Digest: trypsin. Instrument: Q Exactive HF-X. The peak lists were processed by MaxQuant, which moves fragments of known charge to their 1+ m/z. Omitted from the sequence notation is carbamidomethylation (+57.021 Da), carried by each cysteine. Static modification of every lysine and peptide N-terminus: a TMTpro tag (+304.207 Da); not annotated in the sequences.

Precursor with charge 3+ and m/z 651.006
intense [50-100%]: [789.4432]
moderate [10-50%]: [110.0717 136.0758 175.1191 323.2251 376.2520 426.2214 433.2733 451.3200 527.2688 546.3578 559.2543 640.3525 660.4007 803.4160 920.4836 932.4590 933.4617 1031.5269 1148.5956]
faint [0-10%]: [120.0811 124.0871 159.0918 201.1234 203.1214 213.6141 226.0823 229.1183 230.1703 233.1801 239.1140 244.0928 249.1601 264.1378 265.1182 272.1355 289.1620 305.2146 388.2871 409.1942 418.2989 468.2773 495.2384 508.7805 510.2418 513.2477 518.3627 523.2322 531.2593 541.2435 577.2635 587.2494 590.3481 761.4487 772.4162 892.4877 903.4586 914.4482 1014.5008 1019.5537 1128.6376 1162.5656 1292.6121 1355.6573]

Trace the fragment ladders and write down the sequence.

The precursor's neutral mass is 1949.996 Da, given m/z 651.006 and charge 3+.

Start at 19.018 (water plus a proton) and follow the y series from the C-terminus:
y1 175.1191: +156.1013 = R
y2 289.1620: +114.0429 = N
y3 426.2214: +137.0594 = H
y4 527.2688: +101.0474 = T
y5 640.3525: +113.0837 = L/I
y6 803.4160: +163.0635 = Y
y7 932.4590: +129.0430 = E
y8 1031.5269: +99.0679 = V
y9 1162.5656: +131.0387 = M
End of the y ladder to MH+: 788.44 = a gap, left open

b series, reading in from the N-terminus, initial value a proton (1.007):
b1 376.2520: +375.2447 = A with the terminal +304.21
b2 433.2733: +57.0213 = G
b3 546.3578: +113.0845 = L/I
b4 660.4007: +114.0429 = N
b5 789.4432: +129.0425 = E
b6 920.4836: +131.0404 = M
b7 1019.5537: +99.0701 = V
b8 1148.5956: +129.0419 = E

It matches AGLNEMVEYITHNR, which is 1949.995 Da by calculation. The steps do not tell L from I, so the letters chosen there are not shown by the ladders.

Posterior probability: 99%
Marked peaks: 175.12: y1, 289.16: y2, 426.22: y3, 213.61: y3(2+), 527.27: y4, 264.14: y4(2+), 640.35: y5, 803.42: y6, 932.46: y7, 1031.53: y8, 1162.57: y9, 376.25: b1, 433.27: b2, 546.36: b3, 660.40: b4, 789.44: b5, 920.48: b6, 1019.55: b7, 1148.60: b8, 272.14: y2-17, 409.19: y3-17, 510.24: y4-17, 914.45: y7-18, 1014.50: y8-17, 772.42: b5-17, 903.46: b6-17, 518.36: a3, 761.45: a5, 892.49: a6, 201.12: int(VE-28), 226.08: int(NE-18), 229.12: int(VE), 239.11: int(TH), 244.09: int(NE), 110.07: immonium H, 136.08: immonium Y, 305.21: cleaved tag